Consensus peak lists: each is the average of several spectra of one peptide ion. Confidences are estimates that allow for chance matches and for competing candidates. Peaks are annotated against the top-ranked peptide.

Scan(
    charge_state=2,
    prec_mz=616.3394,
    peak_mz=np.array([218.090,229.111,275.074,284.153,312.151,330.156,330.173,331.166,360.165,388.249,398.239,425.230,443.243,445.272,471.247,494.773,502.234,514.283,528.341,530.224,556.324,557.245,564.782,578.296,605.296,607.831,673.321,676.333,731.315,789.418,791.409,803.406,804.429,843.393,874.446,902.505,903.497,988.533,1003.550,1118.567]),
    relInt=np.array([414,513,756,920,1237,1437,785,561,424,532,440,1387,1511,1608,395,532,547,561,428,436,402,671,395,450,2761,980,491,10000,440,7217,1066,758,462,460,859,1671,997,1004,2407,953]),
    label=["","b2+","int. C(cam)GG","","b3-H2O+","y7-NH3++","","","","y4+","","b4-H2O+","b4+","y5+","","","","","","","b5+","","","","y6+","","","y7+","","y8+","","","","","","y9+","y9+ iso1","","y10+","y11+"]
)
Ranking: {"IDTLLAC(cam)GGLAK": 0.99}
Elemental formula: C53H94N14O17S
Backbone bonds with an ion: 8 of 11
Residues the ladder does not order: G9-K12

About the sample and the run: Origin (species): Zea mays. Fragmentation by CID.